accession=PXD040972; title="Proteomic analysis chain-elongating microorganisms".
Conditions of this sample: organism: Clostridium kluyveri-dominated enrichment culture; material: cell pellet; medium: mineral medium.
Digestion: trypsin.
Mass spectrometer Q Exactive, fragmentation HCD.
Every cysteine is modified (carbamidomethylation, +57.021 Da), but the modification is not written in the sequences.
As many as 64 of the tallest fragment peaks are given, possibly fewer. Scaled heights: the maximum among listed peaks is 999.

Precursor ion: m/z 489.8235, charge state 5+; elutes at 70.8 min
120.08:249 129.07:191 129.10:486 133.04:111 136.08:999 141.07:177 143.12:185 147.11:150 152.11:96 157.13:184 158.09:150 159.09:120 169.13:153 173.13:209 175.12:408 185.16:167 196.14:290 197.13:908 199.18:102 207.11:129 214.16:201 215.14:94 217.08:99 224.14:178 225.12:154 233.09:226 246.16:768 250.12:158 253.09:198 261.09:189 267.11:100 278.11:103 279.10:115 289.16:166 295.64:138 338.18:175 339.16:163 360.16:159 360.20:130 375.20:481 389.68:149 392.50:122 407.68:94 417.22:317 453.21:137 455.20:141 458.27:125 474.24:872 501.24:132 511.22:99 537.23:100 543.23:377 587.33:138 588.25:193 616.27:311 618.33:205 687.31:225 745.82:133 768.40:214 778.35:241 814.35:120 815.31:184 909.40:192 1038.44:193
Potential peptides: {"QLNYDAIHDTVHEMCKDEAR": "confident"}
PTMs: only the fixed ones | Molecular formula: C101H157N31O36S2 | Share of listed intensity explained: 51% | Bonds covered: 10 of 19 | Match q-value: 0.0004 | Precursor neutral mass: 2444.081 Da
Explained peaks:
120.08 249 unknown
129.07 191 unknown
129.10 486 unknown
133.04 111 immonium C(cam)
136.08 999 immonium Y
141.07 177 unknown
143.12 185 unknown
147.11 150 unknown
152.11 96 unknown
157.13 184 unknown
158.09 150 y1-NH3
159.09 120 unknown
169.13 153 unknown
173.13 209 unknown
175.12 408 y1
185.16 167 unknown
196.14 290 unknown
197.13 908 unknown
199.18 102 unknown
207.11 129 unknown
214.16 201 a2
215.14 94 unknown
217.08 99 internal DT
224.14 178 b2-H2O
225.12 154 b2-NH3
233.09 226 unknown
246.16 768 y2
250.12 158 internal NY-CO
253.09 198 internal HD
261.09 189 unknown
267.11 100 internal HE
278.11 103 internal NY
279.10 115 internal YD
289.16 166 unknown
295.64 138 unknown
338.18 175 b3-H2O
339.16 163 b3-NH3
360.16 159 unknown
360.20 130 unknown
375.20 481 y3
389.68 149 y6(2+)
392.50 122 y9(3+)
407.68 94 unknown
417.22 317 unknown
453.21 137 internal HDTV
455.20 141 y7(2+)
458.27 125 unknown
474.24 872 unknown
501.24 132 b4-H2O
511.22 99 unknown
537.23 100 unknown
543.23 377 y13(3+)
587.33 138 unknown
588.25 193 y9(2+)
616.27 311 b5-H2O
618.33 205 y5
687.31 225 b6-H2O
745.82 133 y12(2+)
768.40 214 unknown
778.35 241 y6
814.35 120 y13(2+)
815.31 184 unknown
909.40 192 y7
1038.44 193 y8